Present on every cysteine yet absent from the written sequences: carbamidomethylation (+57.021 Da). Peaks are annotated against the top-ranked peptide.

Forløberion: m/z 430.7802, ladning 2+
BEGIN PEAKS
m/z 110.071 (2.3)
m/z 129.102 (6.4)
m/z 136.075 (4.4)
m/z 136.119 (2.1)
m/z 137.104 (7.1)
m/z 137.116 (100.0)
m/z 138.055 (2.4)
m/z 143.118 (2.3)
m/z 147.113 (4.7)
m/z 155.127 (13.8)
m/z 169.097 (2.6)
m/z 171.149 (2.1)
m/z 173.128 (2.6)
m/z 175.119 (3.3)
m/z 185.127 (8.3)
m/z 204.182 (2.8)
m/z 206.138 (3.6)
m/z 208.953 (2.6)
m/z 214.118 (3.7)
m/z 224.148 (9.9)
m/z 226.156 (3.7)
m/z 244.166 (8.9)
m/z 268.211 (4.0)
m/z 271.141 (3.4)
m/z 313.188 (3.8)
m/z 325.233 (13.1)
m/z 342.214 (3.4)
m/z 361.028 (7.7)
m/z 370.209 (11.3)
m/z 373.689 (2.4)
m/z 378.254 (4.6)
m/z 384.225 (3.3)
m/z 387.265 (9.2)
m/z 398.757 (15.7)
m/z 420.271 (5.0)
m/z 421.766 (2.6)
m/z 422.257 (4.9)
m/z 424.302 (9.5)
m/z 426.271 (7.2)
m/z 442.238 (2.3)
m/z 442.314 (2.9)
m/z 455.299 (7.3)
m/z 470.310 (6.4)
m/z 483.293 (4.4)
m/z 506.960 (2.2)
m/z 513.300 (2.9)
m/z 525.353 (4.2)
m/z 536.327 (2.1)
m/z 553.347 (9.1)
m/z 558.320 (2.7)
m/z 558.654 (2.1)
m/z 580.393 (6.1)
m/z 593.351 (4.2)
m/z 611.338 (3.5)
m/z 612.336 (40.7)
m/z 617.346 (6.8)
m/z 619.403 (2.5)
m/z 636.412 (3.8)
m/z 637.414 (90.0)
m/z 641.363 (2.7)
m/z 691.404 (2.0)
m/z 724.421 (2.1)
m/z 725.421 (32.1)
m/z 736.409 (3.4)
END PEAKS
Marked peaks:
155.127: y1 +K(+8)
268.211: y2 +I
325.233: y3 +G
424.302: y4 +V
580.393: y6 +GV
637.414: y7 +G
387.265: y8^2+ +K(+8)
224.148: b2 +SK(+8)
536.327: b6
593.351: b7 +G
137.116: y1-H2O
206.138: b2-H2O
214.118: internal GGV
313.188: internal GGVV
Best hit: SK(+8)GGVVGIK(+8)
How sure: 99%
Lower-ranked matches: none found
Modifications: a heavy SILAC label on K2 and a heavy SILAC label on K9 | Molecular formula: C25[13C]12H69N7[15N]4O11 | Calculated mass: 859.5462 Da | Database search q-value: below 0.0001 | From protein: Fructose-bisphosphate aldolase A (ALDOA, P04075) | Protein's organism: Homo sapiens | Order taken from the database: G4-V5

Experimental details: The sample derives from Homo sapiens. The study asks how the stress granule nucleator G3BP1 partitions mRNAs and proteins under arsenite-induced oxidative stress in prostate cancer PC-3 cells. For proteomics, APEX proximity labelling compared heavy SILAC cells expressing APEX-G3BP1 with light SILAC cells expressing empty APEX vector, with or without arsenite. Biotinylated proteins were pulled down with streptavidin and the light and heavy samples were mixed per run. Recorded for this sample: strain: PC-3; material: cells; extract: streptavidin pull-down of APEX-biotinylated proteins; silac mix: light empty-vector APEX control and heavy APEX-G3BP1. enzyme=trypsin. Fragmentation: HCD; instrument: Orbitrap Fusion Lumos.